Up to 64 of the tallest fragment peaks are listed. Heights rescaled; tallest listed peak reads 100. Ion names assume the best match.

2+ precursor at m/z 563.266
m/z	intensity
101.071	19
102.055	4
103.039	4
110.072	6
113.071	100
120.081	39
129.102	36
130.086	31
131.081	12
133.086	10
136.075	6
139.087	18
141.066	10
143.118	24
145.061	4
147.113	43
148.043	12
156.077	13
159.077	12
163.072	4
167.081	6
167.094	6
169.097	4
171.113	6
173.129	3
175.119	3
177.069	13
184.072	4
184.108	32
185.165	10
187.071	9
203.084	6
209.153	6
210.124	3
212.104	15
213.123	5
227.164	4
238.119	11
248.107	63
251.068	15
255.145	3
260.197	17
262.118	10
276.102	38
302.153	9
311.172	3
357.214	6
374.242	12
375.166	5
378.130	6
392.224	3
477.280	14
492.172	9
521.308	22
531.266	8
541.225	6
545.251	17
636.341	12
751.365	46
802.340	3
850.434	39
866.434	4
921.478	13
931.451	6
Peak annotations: 120.081 -> imm(F), 129.102 -> y1-H2O, 130.086 -> y1-NH3, 143.118 -> int AV-CO, 147.113 -> y1, 171.113 -> int AV, 177.069 -> a1, 212.104 -> b2-CH4SO, 248.107 -> a2, 260.197 -> y2, 262.118 -> int FN, 276.102 -> b2, 311.172 -> b3-CH4SO, 357.214 -> y3-NH3, 374.242 -> y3, 375.166 -> b3, 378.130 -> int DDF, 492.172 -> int DDFN, 521.308 -> y4, 531.266 -> precursor-CH4SO++, 541.225 -> b5-CH4SO, 636.341 -> y5, 751.365 -> y6, 802.340 -> b7-CH4SO, 850.434 -> y7, 921.478 -> y8
Best candidate: (+57.02)-M(+15.99)AVDDFNLK - 0.90
Modifications: carbamidomethylation on the N-terminus and oxidation on M1; Chemical formula: C48H76N12O17S; Intensity explained: 56%; Protein match: Keratin, type I cytoskeletal 23 (KRT23, Q9C075); Protein positions: 152-160; Taxon: Homo sapiens; Measured neutral mass: 1124.517 Da

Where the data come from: The sample originates from Homo sapiens. Tape-stripped stratum corneum; RapiGest extraction with sonication and heating, TCEP reduction, iodoacetamide alkylation, trypsin digestion, Oasis HLB desalting; label-free LC-MS/MS on Q Exactive. The sample: material: skin stratum corneum (tape strip); clinical group: normal skin. Enzymatic digestion was performed using trypsin. Instrument: Q Exactive, HCD.